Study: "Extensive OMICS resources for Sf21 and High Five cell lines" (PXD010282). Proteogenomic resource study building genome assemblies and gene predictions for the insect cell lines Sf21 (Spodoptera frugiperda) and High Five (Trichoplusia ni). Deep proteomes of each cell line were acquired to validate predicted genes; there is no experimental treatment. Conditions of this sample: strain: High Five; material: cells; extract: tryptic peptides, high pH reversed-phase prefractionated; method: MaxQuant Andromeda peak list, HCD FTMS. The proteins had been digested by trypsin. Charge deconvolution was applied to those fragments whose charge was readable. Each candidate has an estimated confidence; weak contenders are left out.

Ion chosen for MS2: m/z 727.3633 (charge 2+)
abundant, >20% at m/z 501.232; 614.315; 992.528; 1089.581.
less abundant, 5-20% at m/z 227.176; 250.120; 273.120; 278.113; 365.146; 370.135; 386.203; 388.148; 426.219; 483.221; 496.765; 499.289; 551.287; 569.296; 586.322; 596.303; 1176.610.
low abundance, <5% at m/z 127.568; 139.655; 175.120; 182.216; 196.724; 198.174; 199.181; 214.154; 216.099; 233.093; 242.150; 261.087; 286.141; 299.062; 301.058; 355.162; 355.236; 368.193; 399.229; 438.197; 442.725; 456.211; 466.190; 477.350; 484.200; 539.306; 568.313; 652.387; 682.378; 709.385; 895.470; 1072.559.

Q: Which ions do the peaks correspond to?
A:
175.120: y1
199.181: int(LI-28)
227.176: int(LI)
250.120: a2
261.087: b2-17
278.113: b2
365.146: b3
426.219: y3
438.197: int(PPNE)
496.765: y8^2
539.306: y4
652.387: y5
895.470: y7
992.528: y8
1072.559: y9-17
1089.581: y9
1176.610: y10

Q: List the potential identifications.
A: NYSPPNELIHNR [very strong]

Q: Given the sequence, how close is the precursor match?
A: Referenced to the computed m/z of 727.3628, the error is +0.7 ppm.

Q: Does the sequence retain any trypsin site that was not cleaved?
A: No, none.